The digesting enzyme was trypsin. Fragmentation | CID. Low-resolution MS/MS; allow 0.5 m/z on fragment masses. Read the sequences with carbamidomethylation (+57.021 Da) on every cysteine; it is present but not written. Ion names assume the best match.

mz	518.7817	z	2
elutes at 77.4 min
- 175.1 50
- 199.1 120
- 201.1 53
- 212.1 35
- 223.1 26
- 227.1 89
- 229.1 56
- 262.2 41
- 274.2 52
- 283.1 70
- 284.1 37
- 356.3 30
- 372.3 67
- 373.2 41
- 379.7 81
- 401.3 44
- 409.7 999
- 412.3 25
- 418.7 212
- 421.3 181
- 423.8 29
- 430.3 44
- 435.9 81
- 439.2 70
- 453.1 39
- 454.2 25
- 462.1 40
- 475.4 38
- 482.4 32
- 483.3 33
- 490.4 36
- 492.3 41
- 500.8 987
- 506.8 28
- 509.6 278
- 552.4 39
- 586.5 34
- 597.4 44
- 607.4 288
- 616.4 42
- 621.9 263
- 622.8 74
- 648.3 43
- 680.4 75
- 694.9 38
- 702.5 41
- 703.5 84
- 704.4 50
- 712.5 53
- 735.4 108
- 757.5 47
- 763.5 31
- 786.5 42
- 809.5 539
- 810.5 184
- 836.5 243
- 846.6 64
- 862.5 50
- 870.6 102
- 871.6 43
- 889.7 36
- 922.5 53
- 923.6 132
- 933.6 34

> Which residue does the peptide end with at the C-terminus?
Arginine (R)

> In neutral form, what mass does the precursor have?
The neutral mass is 1035.549 Da, from (m/z − 1.00728) × 2.

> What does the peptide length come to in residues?
The peptide is 8 residues long.

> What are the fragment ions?
175.1 is y1 | 421.3 is y3 | 607.4 is y4 | 735.4 is y5 | 836.5 is y6 | 418.7 is y6++ | 923.6 is y7 | 201.1 is b2 | 430.3 is b4 | 616.4 is b5 | 763.5 is b6 | 862.5 is b7 | 409.7 is y6-H2O++ | 412.3 is b4-H2O | 509.6 is p-H2O++

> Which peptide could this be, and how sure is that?
LSTQWFVR (99%)

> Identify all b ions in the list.
b2, b4, b5, b6 and b7.

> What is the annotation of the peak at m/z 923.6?
The m/z 923.6 peak is y7, meaning the last 7 residues (STQWFVR), charge 1+.

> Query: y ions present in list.
y1, y3, y4, y5, y6 and y7.

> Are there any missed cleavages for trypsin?
No site was missed.